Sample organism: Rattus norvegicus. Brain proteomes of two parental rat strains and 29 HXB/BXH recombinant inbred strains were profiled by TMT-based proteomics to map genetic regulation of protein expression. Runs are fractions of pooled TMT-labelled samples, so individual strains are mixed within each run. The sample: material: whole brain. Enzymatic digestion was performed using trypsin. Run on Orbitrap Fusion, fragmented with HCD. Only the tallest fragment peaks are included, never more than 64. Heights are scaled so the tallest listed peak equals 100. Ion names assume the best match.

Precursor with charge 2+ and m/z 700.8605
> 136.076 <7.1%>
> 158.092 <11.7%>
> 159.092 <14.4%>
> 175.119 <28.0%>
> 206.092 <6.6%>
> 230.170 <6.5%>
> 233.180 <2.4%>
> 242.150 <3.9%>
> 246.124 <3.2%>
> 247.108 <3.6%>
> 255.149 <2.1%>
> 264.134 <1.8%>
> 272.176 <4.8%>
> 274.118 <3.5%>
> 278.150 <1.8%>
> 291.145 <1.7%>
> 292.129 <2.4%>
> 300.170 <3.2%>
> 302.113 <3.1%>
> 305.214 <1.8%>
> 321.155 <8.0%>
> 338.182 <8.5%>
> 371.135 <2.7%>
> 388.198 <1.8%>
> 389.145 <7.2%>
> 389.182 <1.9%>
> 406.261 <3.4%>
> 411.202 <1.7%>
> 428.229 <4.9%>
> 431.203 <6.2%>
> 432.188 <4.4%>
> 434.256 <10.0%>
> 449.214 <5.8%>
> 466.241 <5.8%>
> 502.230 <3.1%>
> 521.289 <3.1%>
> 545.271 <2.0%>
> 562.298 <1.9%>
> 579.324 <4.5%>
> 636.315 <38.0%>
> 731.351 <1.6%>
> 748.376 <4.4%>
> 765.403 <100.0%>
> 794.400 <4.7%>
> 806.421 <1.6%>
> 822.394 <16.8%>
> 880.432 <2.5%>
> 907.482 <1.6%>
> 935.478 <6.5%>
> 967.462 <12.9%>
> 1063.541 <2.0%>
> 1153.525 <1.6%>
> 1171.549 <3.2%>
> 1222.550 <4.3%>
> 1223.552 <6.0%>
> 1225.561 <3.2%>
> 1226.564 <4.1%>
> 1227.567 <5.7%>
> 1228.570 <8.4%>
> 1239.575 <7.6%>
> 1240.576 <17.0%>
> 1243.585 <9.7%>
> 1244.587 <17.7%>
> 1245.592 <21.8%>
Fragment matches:
| m/z | ion |
|---|---|
| 175.119 | y1 +R |
| 338.182 | y2 +Y |
| 466.241 | y3 +Q |
| 579.324 | y4 +L |
| 765.403 | y5 +W |
| 880.432 | y6 +D |
| 967.462 | y7 +S |
| 434.256 | b1 +[TMTpro]-E |
| 521.289 | b2 +S |
| 636.315 | b3 +D |
| 822.394 | b4 +W |
| 935.478 | b5 +L |
| 1063.541 | b6 +Q |
| 158.092 | y1-NH3 |
| 321.155 | y2-NH3 |
| 449.214 | y3-NH3 |
| 562.298 | y4-NH3 |
| 748.376 | y5-NH3 |
| 406.261 | a1 |
| 794.400 | a4 |
| 907.482 | a5 |
| 242.150 | int(LQ) |
| 264.134 | int(QY-CO) |
| 272.176 | int(WL-CO) |
| 274.118 | int(DW-CO) |
| 292.129 | int(QY) |
| 300.170 | int(WL) |
| 302.113 | int(DW) |
| 371.135 | int(SDW-H2O) |
| 389.145 | int(SDW) |
| 428.229 | int(WLQ) |
| 502.230 | int(SDWL) |
| 136.076 | Imm-Y |
| 159.092 | Imm-W |
| 305.214 | whole tag |
Proposed sequence: [TMTpro]-ESDWLQYR (99%)
Mods: a TMTpro tag on the N-terminus | Precursor mass error: +0.6 ppm | Share of listed intensity explained: 68% | Cleavages seen: 7 of 7 | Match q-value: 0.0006 | Protein: Amphiphysin (Amph, O08838) | Location: 658-665 | Protein's organism: Rattus norvegicus | Residues whose order the peaks leave open: none